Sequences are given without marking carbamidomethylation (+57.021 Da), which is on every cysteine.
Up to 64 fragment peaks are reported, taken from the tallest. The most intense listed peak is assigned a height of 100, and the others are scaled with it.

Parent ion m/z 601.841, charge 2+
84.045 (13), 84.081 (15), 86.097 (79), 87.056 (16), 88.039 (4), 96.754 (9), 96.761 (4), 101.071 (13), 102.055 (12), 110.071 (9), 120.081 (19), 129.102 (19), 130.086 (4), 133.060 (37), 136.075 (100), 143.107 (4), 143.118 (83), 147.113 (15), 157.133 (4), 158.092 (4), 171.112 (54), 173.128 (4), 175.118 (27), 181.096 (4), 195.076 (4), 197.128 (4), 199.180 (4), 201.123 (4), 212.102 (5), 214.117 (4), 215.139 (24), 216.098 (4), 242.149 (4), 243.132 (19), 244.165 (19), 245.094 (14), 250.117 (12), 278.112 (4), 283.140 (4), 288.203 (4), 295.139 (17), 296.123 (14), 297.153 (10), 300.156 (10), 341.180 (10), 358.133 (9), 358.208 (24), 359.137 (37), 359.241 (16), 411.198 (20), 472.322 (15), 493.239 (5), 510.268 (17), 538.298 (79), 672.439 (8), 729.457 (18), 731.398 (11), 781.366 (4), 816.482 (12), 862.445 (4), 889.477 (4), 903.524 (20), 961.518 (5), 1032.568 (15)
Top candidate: AVESSGSIIAIR (99%)
Modified residues: none; Calculated monoisotopic mass: 1201.6667 Da; Cleavages seen: 9 of 11; Protein match: Proteasome subunit alpha type (TRIADDRAFT_63422, B3SAI5); Protein positions: 30-41; Neutral mass: 1201.667 Da
Assigned peaks: a2 (143.118), imm L/I (86.097), b2 (171.112), y1 (175.118), y9 (903.524), y7 (729.457), y3 (359.241), y4 (472.322), y10 (1032.568), imm E-H2O (84.045), y8 (816.482), imm E (102.055), b3 (300.156), y6 (672.439), y2 (288.203), y1-NH3 (158.092)

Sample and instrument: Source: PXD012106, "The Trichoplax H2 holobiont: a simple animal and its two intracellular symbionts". The sample was sourced from Trichoplax sp. H2. Experimental condition: material: whole animals. The protein sample was treated with trypsin for digestion. Instrument: Q Exactive (fragmentation by HCD).